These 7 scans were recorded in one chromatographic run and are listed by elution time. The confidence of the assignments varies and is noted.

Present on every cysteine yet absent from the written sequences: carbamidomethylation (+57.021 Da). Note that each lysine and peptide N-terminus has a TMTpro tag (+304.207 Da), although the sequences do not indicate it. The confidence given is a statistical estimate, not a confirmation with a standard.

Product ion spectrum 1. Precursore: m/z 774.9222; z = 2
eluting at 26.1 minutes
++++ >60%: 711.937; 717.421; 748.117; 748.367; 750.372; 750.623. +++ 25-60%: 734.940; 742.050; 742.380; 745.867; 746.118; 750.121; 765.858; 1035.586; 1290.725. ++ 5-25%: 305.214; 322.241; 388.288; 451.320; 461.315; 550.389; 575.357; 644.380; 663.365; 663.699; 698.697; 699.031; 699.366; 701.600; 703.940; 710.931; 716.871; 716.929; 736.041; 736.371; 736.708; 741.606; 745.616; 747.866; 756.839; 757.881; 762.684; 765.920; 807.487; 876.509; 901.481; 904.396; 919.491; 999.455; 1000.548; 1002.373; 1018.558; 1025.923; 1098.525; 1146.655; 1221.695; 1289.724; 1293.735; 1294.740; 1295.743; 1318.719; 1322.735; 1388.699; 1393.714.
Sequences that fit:
* RNS(ph)QEVK 90%
Modified residues: phosphorylation on S3 | Molecular formula: C50[13C]14H112N15[15N]4O22P | Explained intensity: 10% | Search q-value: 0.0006 | Protein match: Apolipoprotein B receptor (Apobr, Q8VBT6)
Ion assignments: 451.320 y1; 550.389 y2; 807.487 y4; 461.315 b1; 575.357 b2; 999.455 b5; 1098.525 b6; 876.509 y5-H3PO4; 644.380 b3-H3PO4; 901.481 b5-H3PO4; 1000.548 b6-H3PO4; 765.920 p-H2O++; 305.214 intact tag

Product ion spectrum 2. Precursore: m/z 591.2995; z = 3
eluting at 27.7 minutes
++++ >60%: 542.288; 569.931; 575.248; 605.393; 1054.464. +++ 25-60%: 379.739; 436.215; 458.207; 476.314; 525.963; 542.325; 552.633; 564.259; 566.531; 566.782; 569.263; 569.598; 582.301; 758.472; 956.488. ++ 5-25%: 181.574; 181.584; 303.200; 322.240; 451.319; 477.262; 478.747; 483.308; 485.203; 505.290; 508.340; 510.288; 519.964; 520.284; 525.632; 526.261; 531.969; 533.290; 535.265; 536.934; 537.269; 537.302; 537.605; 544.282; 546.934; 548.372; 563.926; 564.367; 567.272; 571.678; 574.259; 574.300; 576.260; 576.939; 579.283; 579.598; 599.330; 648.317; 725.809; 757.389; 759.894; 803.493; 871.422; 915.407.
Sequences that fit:
* GDTSHS(ph)PTPGK 80%
* GDTS(ph)HSPTPGK 15%
Protein match: CTTNBP2 N-terminal-like protein (Cttnbp2nl, Q99LJ0)
Ion assignments for the leading candidate: 451.319 y1; 508.340 y2; 605.393 y3; 303.200 y3++; 803.493 y5; 648.317 y9++; 477.262 b2; 485.203 b6++; 505.290 y7-H3PO4++; 599.330 y9-H3PO4++; 871.422 b6-H3PO4; 436.215 b6-H3PO4++; 535.265 b8-H3PO4++; 575.248 b8-H2O++

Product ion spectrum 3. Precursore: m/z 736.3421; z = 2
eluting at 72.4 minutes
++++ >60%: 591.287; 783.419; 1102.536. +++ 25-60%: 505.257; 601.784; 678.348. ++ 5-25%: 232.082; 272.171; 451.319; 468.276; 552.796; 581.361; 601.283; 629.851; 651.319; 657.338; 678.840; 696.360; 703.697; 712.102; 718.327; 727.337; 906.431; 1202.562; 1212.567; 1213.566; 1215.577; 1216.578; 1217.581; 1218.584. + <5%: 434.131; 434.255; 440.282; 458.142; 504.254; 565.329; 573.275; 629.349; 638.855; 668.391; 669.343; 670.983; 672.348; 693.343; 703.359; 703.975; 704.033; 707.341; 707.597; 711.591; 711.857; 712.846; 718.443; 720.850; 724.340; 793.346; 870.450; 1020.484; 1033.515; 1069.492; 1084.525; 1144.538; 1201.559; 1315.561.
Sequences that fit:
* YLSDSYS(ph)PR 99%
Modified residues: phosphorylation on S7 | Molecular formula: C56[13C]7H96N13[15N]2O23P | Explained intensity: 46% | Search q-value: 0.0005 | Protein match: Conserved oligomeric Golgi complex subunit 7 (Cog7, Q3UM29)
Ion assignments: 272.171 y2; 468.276 b1; 581.361 b2; 668.391 b3; 783.419 b4; 870.450 b5; 1033.515 b6; 504.254 y4-H3PO4; 591.287 y5-H3PO4; 793.346 y7-H3PO4; 906.431 y8-H3PO4; 1102.536 b7-H3PO4; 440.282 a1; 727.337 p-H2O++

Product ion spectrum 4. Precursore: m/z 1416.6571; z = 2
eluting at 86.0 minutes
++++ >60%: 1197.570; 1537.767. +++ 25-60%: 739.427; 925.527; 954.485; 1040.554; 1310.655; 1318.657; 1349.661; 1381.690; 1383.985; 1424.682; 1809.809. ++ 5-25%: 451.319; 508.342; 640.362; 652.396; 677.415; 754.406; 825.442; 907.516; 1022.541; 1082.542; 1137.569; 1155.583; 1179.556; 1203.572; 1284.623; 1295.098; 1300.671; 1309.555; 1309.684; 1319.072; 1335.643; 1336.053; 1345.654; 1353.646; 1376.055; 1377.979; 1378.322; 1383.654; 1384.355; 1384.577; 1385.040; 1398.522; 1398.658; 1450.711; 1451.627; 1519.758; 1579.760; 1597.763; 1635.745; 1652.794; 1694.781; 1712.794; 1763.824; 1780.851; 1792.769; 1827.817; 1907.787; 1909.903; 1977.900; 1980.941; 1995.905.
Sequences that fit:
* TYANAEQDLAS(ph)EDDSVSGSGK 95%
Modified residues: phosphorylation on S11 | Molecular formula: C102[13C]14H185N26[15N]4O49P | Explained intensity: 67% | Protein match: Multidrug resistance-associated protein 1 (Abcc1, O35379)
Ion assignments: 451.319 y1; 508.342 y2; 652.396 y4; 739.427 y5; 925.527 y7; 1040.554 y8; 1155.583 y9; 1284.623 y10; 1451.627 y11; 1635.745 y13; 640.362 b3; 754.406 b4; 825.442 b5; 954.485 b6; 1082.542 b7; 1197.570 b8; 1310.655 b9; 1381.690 b10; 1792.769 b13; 1907.787 b14; 907.516 y7-H2O; 1022.541 y8-H2O; 1137.569 y9-H2O; 1353.646 y11-H3PO4; 1424.682 y12-H3PO4; 1537.767 y13-H3PO4; 1652.794 y14-H3PO4; 1780.851 y15-H3PO4; 1909.903 y16-H3PO4; 1980.941 y17-H3PO4; 1179.556 b8-H2O; 1450.711 b11-H3PO4; 1579.760 b12-H3PO4; 1694.781 b13-H3PO4; 1809.809 b14-H3PO4; 1995.905 b16-H3PO4

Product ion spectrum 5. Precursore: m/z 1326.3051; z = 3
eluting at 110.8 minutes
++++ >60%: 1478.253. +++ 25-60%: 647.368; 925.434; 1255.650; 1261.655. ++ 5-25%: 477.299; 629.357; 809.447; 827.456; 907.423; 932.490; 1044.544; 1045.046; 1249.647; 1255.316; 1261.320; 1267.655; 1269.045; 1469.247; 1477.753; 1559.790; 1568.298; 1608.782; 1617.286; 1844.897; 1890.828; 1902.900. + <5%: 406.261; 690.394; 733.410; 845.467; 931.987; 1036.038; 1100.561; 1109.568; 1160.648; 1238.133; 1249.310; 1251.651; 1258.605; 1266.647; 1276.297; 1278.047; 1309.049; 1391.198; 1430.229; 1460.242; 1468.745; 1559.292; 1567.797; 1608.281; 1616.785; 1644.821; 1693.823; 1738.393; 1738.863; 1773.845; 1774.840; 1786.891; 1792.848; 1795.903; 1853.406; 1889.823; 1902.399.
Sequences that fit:
* TAST(ph)PT(ph)PPQTGGSLEPQPNGESPQVAVIIRPDDR 20%
* TAST(ph)PTPPQTGGS(ph)LEPQPNGESPQVAVIIRPDDR 20%
* TAST(ph)PTPPQT(ph)GGSLEPQPNGESPQVAVIIRPDDR 5%
* TAS(ph)TPT(ph)PPQTGGSLEPQPNGESPQVAVIIRPDDR 5%
Ion assignments for the leading candidate: 733.410 y13++; 931.987 y17++; 1044.544 y19++; 1477.753 y28++; 1616.785 y30++; 406.261 b1; 477.299 b2; 1889.823 b15; 1036.038 y19-NH3++; 1100.561 y20-NH3++; 1468.745 y28-H2O++; 1469.247 y28-NH3++; 1567.797 y30-H3PO4++; 1608.281 y30-NH3++; 647.368 b4-H3PO4; 925.434 b6-H3PO4; 932.490 y17++ isotope; 1045.046 y19++ isotope; 1608.782 y30-NH3++ isotope; 1890.828 b15 isotope

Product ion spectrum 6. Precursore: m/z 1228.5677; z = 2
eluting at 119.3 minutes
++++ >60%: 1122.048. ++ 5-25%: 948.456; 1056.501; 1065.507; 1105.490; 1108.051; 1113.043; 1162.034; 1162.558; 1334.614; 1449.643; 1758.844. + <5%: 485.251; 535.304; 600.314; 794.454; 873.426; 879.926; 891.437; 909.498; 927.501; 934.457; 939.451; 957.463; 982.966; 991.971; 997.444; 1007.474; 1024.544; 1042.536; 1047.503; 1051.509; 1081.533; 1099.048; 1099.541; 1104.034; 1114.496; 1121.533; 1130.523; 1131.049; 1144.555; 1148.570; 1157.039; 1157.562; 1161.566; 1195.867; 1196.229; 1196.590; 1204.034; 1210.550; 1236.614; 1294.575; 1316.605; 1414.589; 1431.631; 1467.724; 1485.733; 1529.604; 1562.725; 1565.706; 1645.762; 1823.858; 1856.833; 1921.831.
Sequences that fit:
* TEPSGDRDGDDLT(ph)LHSFLP 99%
Modified residues: phosphorylation on T13 | Molecular formula: C96[13C]7H160N25[15N]2O40P | Explained intensity: 68% | Protein match: P-selectin glycoprotein ligand 1 (Selplg, Q62170)
Ion assignments: 600.314 y5; 1294.575 y11; 1565.706 y13; 1921.831 y17; 535.304 b2; 891.437 b6; 1162.558 b8; 1334.614 b10; 1449.643 b11; 1562.725 b12; 1856.833 b14; 997.444 b15++; 1114.496 b17++; 1024.544 y9-H3PO4; 1196.590 y11-H3PO4; 1467.724 y13-H3PO4; 1823.858 y17-H3PO4; 873.426 b6-H2O; 1144.555 b8-H2O; 1316.605 b10-H2O; 1431.631 b11-H2O; 1645.762 b13-H3PO4; 1758.844 b14-H3PO4; 879.926 b14-H3PO4++; 948.456 b15-H3PO4++; 991.971 b16-H3PO4++; 1065.507 b17-H3PO4++; 1105.490 b17-H2O++; 1122.048 b18-H3PO4++; 1162.034 b18-H2O++; 485.251 LHSF internal

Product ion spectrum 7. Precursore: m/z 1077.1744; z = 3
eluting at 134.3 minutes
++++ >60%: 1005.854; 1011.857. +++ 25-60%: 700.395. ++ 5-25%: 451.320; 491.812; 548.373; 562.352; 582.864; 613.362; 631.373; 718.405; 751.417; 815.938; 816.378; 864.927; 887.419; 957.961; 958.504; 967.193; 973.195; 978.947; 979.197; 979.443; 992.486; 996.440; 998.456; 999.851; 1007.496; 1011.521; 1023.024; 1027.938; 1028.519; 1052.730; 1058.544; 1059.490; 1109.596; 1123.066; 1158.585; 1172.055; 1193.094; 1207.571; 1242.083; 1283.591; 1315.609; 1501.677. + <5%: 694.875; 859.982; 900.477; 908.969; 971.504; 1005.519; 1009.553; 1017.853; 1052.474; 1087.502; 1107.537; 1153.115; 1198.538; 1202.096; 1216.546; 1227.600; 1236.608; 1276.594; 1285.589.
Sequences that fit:
* GSCS(ph)RAVNREINLQDY(ph)EGHQK 45%
* GS(ph)CSRAVNREINLQDY(ph)EGHQK 30%
* GS(ph)CS(ph)RAVNREINLQDYEGHQK 15%
Ion assignments for the leading candidate: 451.320 y1; 1007.496 y13++; 1227.600 y17++; 1216.546 b8; 1501.677 b10; 864.927 b12++; 562.352 y2-NH3; 1198.538 b8-H2O; 815.938 b12-H3PO4++

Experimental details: The sample was taken from Mus musculus. Protease for the digest: trypsin. Instrument: Orbitrap Eclipse (fragmentation by CID).